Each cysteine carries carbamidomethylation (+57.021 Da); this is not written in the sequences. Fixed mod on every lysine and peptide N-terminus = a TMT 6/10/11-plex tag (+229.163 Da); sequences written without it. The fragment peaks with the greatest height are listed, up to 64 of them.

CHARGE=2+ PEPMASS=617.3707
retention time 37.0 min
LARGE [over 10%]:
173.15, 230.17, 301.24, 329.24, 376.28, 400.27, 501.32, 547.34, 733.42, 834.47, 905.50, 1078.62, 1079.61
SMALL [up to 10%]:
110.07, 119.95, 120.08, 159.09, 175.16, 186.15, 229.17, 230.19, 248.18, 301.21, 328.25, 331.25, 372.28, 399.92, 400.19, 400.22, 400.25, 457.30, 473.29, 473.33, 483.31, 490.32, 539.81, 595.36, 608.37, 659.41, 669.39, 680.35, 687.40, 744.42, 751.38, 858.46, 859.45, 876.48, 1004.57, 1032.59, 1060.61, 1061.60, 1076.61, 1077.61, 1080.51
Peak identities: 159.09: W immonium, 230.17: cleaved tag, 301.24: a1, 329.24: b1, 372.28: a2, 376.28: y1, 400.27: b2, 473.29: y2-NH3, 473.33: a3, 483.31: b3-H2O, 490.32: y2, 501.32: b3, 547.34: y3, 608.37: precursor-H2O²⁺, 659.41: a4, 669.39: b4-H2O, 687.40: b4, 733.42: y4, 744.42: b5, 834.47: y5, 858.46: b6, 905.50: y6
Ranking:
- VATWGNK (confidence 0.99)
PTMs: only the fixed ones; Elemental formula: C51[13C]8H94N12[15N]2O14; Monoisotopic mass: 1232.7283 Da; Matched intensity: 69%; Cleavages seen: 6 of 6; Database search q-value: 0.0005; Measured neutral mass: 1232.727 Da

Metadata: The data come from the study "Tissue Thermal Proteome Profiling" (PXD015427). The biological source of the sample is Rattus norvegicus. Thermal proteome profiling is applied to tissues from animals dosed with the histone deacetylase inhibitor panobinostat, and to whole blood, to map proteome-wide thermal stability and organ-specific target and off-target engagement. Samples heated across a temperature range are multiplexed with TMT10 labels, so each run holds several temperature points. The proteins were cleaved with trypsin. MS instrument: Q Exactive | fragmentation: HCD.